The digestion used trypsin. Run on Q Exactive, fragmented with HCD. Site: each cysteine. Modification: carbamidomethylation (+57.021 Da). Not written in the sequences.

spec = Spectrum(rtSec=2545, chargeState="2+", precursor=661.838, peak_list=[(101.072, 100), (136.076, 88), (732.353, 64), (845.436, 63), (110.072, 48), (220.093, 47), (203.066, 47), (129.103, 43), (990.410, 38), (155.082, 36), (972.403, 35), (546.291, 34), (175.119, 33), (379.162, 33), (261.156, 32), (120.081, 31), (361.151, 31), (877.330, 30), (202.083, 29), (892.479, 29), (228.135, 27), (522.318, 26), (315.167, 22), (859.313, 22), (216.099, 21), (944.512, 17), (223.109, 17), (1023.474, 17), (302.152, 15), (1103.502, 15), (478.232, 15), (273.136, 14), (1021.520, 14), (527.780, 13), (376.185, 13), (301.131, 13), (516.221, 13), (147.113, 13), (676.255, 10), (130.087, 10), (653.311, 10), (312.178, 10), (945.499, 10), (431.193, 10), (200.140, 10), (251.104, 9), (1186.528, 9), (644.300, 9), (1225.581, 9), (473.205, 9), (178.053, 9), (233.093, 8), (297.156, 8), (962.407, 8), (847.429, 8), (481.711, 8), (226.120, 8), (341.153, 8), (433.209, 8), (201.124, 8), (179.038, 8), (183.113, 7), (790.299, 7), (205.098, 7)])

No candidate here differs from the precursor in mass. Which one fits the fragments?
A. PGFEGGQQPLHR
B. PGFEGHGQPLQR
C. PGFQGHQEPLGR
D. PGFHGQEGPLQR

A; PGFEGGQQPLHR. Tally of matched b and y ions: 8 for A, 6 for B, 4 for C and 4 for D.

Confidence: confident, 99%
Fragment ions:
| m/z | ion |
|---|---|
| 101.072 | immonium Q |
| 110.072 | immonium H |
| 155.082 | b2 |
| 175.119 | y1 |
| 120.081 | immonium F |
| 892.479 | y8 |
| 522.318 | y4 |
| 302.152 | b3 |
| 1021.520 | y9 |
| 312.178 | y2 |
| 431.193 | b4 |